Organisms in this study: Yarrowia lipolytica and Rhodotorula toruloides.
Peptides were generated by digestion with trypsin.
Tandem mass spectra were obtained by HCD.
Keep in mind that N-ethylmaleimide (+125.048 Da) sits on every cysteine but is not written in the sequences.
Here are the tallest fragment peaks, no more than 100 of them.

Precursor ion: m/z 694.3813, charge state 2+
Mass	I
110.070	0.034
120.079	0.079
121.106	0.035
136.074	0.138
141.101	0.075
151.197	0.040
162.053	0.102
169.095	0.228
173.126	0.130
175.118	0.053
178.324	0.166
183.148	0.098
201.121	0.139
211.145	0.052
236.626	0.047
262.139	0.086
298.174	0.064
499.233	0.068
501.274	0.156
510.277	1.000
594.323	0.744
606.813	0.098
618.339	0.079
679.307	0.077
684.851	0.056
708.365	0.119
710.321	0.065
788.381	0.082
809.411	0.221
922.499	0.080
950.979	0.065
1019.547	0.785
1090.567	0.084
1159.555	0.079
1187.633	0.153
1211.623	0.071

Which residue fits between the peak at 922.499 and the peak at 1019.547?
Here the gap is 97.048, a match for proline (P) with its residue mass of 97.053.

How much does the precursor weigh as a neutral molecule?
1386.748 Da, calculated as (m/z − 1.00728) × 2.

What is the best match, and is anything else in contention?
SLPAPLTSTPFTR
Match confidence: 0.99

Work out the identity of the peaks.
- y1, 175.118
- y6, 708.365
- y7, 809.411
- y8, 922.499
- y9, 1019.547
- y9(2+), 510.277
- y11, 1187.633
- y11(2+), 594.323
- b2, 201.121
- b3, 298.174
- y9-H2O(2+), 501.274
- a2, 173.126
- PA-CO internal, 141.101
- PA internal, 169.095
- LP-CO internal, 183.148
- LP internal, 211.145
- immonium F, 120.079